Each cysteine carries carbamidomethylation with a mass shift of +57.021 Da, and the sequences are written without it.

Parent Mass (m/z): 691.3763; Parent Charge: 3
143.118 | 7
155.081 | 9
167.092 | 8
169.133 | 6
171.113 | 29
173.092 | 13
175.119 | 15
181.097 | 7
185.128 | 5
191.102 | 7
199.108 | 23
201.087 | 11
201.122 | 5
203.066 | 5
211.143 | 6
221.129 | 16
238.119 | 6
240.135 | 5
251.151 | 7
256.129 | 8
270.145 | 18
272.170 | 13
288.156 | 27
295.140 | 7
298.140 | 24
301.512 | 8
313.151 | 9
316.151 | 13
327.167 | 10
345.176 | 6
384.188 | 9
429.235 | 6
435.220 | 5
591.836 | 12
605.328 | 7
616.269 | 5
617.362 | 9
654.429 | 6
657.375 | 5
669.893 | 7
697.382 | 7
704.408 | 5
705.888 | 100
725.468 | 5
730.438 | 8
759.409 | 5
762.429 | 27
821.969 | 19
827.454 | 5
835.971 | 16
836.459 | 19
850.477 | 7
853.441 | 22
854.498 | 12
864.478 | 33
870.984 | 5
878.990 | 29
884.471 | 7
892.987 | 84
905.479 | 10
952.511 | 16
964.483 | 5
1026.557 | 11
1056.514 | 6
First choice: RAIVTLAEGDRIDIFGGPTA
Chance of being right: 0.99
Calculated mass: 2071.1062 Da
Error: +0.4 ppm
Share of listed intensity explained: 61%
Cleavages seen: 11 of 19
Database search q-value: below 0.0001
Organism: Streptomyces peucetius
Ion assignments: b13++ = 705.888 | b17++ = 892.987 | b16++ = 864.478 | internal PT-CO = 171.113 | y3+ = 288.156 | b14++ = 762.429 | internal PT = 199.108 | y3-H2O+ = 270.145 | b15++ = 835.971 | y2-H2O+ = 173.092 | b8+ = 854.498 | b11++ = 591.836 | internal AE = 201.087 | b10+ = 1026.557 | y4-H2O+ = 327.167 | y5-H2O+ = 384.188 | internal GGPT = 313.151 | internal GP = 155.081 | internal GPT = 256.129 | internal PT-H2O = 181.097 | y2+ = 191.102 | b17-NH3++ = 884.471 | b13-NH3++ = 697.382 | b6+ = 654.429 | internal GPT-H2O = 238.119 | y4+ = 345.176 | b7+ = 725.468 | b15-NH3++ = 827.454 | internal AI = 185.128 | internal VT = 201.122

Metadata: The sample derives from Streptomyces peucetius subsp. caesius. The protease used was trypsin. Mass spectrometer Q Exactive HF, fragmentation HCD.